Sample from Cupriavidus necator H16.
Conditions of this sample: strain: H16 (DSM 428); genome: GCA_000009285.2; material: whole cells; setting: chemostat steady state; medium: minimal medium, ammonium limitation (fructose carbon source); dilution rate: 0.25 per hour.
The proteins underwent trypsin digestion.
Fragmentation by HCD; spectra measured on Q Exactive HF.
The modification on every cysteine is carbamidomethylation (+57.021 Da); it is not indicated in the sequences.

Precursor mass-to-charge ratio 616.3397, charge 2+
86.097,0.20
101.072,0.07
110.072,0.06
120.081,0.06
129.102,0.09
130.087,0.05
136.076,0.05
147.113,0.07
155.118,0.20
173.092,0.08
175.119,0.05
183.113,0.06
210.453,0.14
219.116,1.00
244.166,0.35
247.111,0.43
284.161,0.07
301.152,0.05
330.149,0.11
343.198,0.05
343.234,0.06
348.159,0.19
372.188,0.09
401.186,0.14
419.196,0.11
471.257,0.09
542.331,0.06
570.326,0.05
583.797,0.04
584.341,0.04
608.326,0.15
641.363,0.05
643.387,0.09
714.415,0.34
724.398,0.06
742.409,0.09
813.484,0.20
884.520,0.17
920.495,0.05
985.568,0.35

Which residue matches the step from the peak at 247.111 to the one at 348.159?
The gap equals 101.048 and corresponds to threonine (T), which has a residue mass of 101.048.

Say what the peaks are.
m/z 147.113: y1+
m/z 244.166: y2+
m/z 343.234: y3+
m/z 542.331: y5+
m/z 714.415: y7+
m/z 813.484: y8+
m/z 884.520: y9+
m/z 985.568: y10+
m/z 247.111: b2+
m/z 348.159: b3+
m/z 419.196: b4+
m/z 129.102: y1-H2O+
m/z 130.087: y1-NH3+
m/z 183.113: b2-CH4SO+
m/z 284.161: b3-CH4SO+
m/z 330.149: b3-H2O+
m/z 401.186: b4-H2O+
m/z 219.116: a2+
m/z 584.341: p-CH4SO++
m/z 173.092: internal-TA
m/z 301.152: internal-TAQ
m/z 343.198: internal-TAVA
m/z 372.188: internal-ATAQ
m/z 101.072: Imm-Q

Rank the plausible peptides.
M(ox)VTAVATAQVPK
ID confidence: 99%

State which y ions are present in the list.
y1, y2, y3, y5, y7, y8, y9 and y10.

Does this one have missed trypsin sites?
Count: 0.

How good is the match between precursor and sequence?
The m/z calculates to 616.3394, so the error is +0.5 ppm.